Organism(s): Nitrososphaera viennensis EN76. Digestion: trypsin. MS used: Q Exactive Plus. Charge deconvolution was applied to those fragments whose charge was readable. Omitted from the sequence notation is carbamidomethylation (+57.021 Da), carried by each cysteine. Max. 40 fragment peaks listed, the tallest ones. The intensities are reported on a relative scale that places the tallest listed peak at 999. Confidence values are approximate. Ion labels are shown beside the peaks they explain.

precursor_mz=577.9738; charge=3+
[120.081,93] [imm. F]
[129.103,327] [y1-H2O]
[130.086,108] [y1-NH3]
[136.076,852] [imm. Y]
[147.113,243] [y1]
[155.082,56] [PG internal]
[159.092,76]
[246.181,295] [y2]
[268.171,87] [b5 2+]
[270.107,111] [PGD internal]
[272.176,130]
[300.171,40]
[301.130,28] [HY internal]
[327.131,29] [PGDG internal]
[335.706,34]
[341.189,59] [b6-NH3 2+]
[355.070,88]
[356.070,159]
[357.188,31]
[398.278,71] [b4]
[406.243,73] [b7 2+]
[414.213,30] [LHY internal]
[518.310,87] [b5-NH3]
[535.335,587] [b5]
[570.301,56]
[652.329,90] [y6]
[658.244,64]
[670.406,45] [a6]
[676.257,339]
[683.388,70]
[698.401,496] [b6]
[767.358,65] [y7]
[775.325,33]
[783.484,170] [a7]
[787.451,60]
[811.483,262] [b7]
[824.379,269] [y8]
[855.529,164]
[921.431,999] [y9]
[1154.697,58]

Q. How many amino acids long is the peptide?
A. The peptide has 16 residues.

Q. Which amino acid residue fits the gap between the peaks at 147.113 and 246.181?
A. Gap of 99.068 observed, consistent with residue mass 99.068 for valine (V).

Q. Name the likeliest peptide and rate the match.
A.
* KGVLHYLPGDGSFDVK	almost certain

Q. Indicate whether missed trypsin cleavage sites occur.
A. 1 missed, following K1.

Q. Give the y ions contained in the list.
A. y1, y2, y6, y7, y8 and y9.

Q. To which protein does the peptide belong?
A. GTP binding protein (NVIE_013600, A0A060HG46), residues 275 to 290.

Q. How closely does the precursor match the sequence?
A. The calculated m/z equals 577.9737; accordingly, the error equals +0.2 ppm.